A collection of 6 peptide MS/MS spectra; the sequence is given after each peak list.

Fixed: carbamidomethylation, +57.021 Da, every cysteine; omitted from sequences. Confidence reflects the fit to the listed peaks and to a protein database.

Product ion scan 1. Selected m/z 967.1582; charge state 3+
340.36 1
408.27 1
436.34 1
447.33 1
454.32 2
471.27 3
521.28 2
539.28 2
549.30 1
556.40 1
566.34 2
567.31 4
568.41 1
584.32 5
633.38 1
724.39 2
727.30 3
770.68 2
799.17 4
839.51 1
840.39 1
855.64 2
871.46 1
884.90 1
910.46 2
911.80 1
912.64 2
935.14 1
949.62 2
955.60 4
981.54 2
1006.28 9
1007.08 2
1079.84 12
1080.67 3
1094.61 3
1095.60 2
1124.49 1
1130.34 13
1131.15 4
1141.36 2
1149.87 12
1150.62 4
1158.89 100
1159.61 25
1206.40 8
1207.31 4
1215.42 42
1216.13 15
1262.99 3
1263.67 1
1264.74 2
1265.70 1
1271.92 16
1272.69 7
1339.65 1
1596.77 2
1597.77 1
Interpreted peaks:
y13++	799.17
y14++ +I	855.64
y17++ +STL	1006.28
y18++ +F	1079.84
y19++ +T	1130.34
y20++ +G	1158.89
y21++ +L	1215.42
y22++ +L	1271.92
b5	471.27
b6 +L	584.32
y20-H2O++	1149.87
b5-NH3	454.32
b6-H2O	566.34
b6-NH3	567.31
b6-NH3 iso1	568.41
Candidate: GDGQLLGTFSTLIGSLNTSYQLWYHK
Estimated probability: 0.99
Mass error: -0.8 ppm
Cleavages seen: 8 of 25
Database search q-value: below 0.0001
Residues whose order the peaks leave open: G1-Q4, S10-L12, G14-K26

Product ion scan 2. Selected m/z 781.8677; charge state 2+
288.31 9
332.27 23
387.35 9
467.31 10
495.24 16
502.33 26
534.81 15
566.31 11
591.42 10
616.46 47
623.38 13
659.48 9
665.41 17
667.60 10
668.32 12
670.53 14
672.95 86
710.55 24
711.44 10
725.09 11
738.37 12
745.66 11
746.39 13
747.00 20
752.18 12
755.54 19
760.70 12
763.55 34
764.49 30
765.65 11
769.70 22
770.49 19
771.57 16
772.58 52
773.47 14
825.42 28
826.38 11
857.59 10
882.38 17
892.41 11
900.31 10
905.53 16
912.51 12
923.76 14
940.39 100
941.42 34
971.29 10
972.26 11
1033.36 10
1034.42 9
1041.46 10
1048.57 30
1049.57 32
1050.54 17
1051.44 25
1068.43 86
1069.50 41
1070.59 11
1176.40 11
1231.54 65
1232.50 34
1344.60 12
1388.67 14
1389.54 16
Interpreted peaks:
y3 +LVR	387.35
y4 +D	502.33
y5 +Y	665.41
y6 +C	825.42
y7 +D	940.39
y8 +Q	1068.43
y8++	534.81
y9 +Y	1231.54
y9++	616.46
y10 +L	1344.60
y10++	672.95
y11++ +F	746.39
b3 +AFL	332.27
b4 +Y	495.24
b5 +Q	623.38
b6 +D	738.37
b9 +CYD	1176.40
b11 +LV	1388.67
y8-NH3	1051.44
a4	467.31
precursor-H2O++	772.58
y6 iso1	826.38
y7 iso1	941.42
y8 iso1	1069.50
y9 iso1	1232.50
Candidate: AFLYQDCYDLVR
Estimated probability: 0.99
Mass error: -1.7 ppm
Cleavages seen: 10 of 11
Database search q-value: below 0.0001
Taxon: Magallana gigas
Residues whose order the peaks leave open: L10-V11

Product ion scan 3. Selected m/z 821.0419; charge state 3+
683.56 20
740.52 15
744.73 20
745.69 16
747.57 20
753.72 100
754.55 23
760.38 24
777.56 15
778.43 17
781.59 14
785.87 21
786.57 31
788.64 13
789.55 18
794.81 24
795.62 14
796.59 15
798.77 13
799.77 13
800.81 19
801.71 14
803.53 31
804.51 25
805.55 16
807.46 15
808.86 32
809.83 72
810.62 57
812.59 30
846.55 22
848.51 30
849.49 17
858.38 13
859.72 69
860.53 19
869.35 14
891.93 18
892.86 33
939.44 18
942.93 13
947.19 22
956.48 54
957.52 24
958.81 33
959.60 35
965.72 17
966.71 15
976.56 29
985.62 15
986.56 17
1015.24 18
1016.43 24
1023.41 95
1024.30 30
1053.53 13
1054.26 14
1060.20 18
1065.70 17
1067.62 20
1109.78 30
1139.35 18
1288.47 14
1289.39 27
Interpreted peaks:
y7	848.51
y13++	753.72
y14++ +I	809.83
y17++ +PSL	958.81
b9	956.48
b15++	807.46
b9-NH3	939.44
y7 iso1	849.49
b9 iso1	957.52
Candidate: SDDNNPSLIGENPFLTEENAER
Estimated probability: 0.90
Mass error: -0.1 ppm
Cleavages seen: 4 of 21
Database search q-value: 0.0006
Residues whose order the peaks leave open: S1-N5, P6-L8, G10-L15, T16-R22

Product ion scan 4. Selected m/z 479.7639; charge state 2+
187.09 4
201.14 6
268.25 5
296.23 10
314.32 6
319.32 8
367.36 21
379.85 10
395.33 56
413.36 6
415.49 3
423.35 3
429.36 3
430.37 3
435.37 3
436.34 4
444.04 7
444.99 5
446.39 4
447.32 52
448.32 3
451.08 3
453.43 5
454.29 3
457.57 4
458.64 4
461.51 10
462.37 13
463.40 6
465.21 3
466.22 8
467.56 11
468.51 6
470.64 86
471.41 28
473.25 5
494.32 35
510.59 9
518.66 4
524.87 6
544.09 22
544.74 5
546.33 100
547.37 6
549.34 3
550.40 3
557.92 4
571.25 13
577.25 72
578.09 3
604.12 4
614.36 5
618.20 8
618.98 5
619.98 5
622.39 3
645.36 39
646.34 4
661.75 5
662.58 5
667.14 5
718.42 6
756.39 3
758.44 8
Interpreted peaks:
y3 +DGK	319.32
y4 +Q	447.32
y5 +V	546.33
y6 +V	645.36
y7 +I	758.44
y7++	379.85
b2 +EA	201.14
b3 +I	314.32
b4 +V	413.36
y4-H2O	429.36
b3-H2O	296.23
b4-H2O	395.33
b5-H2O	494.32
b6-H2O	622.39
precursor-H2O++	470.64
y4 iso1	448.32
y5 iso1	547.37
y6 iso1	646.34
Candidate: EAIVVQDGK
Estimated probability: 0.99
Mass error: +0.1 ppm
Cleavages seen: 5 of 8
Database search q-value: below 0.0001
Taxon: Magallana gigas
Residues whose order the peaks leave open: E1-A2, D7-K9

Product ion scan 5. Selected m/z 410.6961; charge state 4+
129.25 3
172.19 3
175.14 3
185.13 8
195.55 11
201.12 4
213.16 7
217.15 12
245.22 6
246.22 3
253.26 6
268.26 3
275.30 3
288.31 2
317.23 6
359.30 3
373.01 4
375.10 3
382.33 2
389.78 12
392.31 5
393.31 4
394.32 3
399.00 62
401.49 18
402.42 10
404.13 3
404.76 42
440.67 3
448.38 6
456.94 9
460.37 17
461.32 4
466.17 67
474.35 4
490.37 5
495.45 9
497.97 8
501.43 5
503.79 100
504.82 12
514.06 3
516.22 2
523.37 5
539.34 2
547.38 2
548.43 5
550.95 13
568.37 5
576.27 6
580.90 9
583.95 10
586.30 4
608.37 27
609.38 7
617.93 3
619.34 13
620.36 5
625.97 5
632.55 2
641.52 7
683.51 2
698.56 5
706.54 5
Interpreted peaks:
y2 +KK	275.30
y3++ +D	195.55
y10++	583.95
y10+++	389.78
y13+++ +IND	503.79
b2 +MI	245.22
b3 +N	359.30
b7++	401.49
a2	217.15
y12+++ or b8-H2O++	466.17
Candidate: MINDAEKFADDDKK
Estimated probability: 0.99
Mass error: -0.4 ppm
Cleavages seen: 7 of 13
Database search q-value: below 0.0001
Residues whose order the peaks leave open: A5-K7, F8-D11

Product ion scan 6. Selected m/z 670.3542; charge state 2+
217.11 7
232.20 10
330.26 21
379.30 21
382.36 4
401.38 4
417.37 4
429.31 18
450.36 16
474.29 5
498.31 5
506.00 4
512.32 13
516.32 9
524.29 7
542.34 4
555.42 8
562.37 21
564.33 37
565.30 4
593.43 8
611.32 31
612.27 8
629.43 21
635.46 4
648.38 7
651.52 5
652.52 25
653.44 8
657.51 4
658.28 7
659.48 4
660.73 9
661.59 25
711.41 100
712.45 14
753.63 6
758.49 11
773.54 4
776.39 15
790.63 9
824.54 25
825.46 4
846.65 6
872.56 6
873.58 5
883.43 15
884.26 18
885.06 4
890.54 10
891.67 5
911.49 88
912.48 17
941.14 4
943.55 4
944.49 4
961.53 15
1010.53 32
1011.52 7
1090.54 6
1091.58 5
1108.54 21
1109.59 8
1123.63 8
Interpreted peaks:
y2 +GR	232.20
y3 +F	379.30
y4 +A	450.36
y5 +N	564.33
y6 +F	711.41
y7 +L	824.54
y8 +S	911.49
y9 +V	1010.53
y9++	506.00
y10 +I	1123.63
y10++	562.37
b2 +SE	217.11
b3 +I	330.26
b4 +V	429.31
b5 +S	516.32
b6 +L	629.43
b7 +F	776.39
b8 +N	890.54
b9 +A	961.53
b10 +F	1108.54
b5-H2O	498.31
b6-H2O	611.32
b7-H2O	758.49
b8-H2O	872.56
b9-H2O	943.55
b9-NH3	944.49
b10-H2O	1090.54
a4	401.38
precursor-H2O++	661.59
y5 iso1	565.30
b6-H2O iso1	612.27
y6 iso1	712.45
y7 iso1	825.46
b8 iso1	891.67
y8 iso1	912.48
y9 iso1	1011.52
b10 iso1	1109.59
Candidate: SEIVSLFNAFGR
Estimated probability: 0.99
Mass error: +0.5 ppm
Cleavages seen: 9 of 11
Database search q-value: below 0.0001
Residues whose order the peaks leave open: S1-E2, G11-R12

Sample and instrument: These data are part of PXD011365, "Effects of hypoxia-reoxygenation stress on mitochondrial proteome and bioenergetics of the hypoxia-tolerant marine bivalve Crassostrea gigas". In terms of species, the sample is from Magallana gigas. Protein digestion was performed with trypsin. Fragment m/z values are accurate only to about 0.5.